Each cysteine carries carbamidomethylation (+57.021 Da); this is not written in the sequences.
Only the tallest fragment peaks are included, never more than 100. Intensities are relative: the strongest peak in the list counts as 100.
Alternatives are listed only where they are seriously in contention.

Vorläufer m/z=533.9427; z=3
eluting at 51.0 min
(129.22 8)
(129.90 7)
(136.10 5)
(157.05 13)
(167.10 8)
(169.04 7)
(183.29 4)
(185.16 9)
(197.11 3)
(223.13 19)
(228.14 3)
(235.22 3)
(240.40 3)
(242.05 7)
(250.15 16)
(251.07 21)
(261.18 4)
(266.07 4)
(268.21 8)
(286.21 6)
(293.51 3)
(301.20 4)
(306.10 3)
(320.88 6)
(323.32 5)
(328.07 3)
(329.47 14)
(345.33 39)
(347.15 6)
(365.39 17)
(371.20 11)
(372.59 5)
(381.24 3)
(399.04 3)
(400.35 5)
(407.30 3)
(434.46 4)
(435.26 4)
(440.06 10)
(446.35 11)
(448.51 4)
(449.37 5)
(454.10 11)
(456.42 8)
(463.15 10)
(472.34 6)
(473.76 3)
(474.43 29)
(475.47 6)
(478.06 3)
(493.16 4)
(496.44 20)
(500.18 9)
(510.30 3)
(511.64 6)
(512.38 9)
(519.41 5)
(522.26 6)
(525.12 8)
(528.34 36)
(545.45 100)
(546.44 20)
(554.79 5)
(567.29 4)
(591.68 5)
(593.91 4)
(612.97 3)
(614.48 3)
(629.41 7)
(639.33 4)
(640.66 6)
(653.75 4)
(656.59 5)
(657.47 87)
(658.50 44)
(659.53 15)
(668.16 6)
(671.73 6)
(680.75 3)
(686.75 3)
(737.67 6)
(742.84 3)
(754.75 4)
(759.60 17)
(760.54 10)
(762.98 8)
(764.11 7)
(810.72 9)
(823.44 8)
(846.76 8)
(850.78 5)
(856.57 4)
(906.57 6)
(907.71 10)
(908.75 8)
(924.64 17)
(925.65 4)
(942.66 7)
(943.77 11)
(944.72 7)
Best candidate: HINYEPSTLAEGLR, high
Matched intensity: 43%; Backbone bonds with an ion: 7 of 13; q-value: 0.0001; Protein match: Catalase (katA, A0A1S1NVM4); Residues: 391-404; Order not fixed by the main ion series: H1-N3, Y4-E5, P6-S7, G12-R14
Identified fragments: 545.45 = y5; 657.47 = b5; 658.50 = y6; 345.33 = y3; 474.43 = y4; 546.44 = y5 iso1; 759.60 = y7; 365.39 = b3; 659.53 = y6 iso1; 329.47 = b5++; 943.77 = y9; 760.54 = y7 iso1; 456.42 = y4-H2O; 944.72 = y9 iso1; 942.66 = b8; 475.47 = y4 iso1

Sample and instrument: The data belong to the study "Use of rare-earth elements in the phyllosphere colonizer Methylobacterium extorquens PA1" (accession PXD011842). Sample organism: Methylorubrum extorquens PA1. Sample details: strain: PA1; material: bacterial cells. The enzyme used for digestion was trypsin. Recorded with HCD fragmentation (instrument: Orbitrap Fusion). Expect fragment mass errors of up to 0.5 m/z.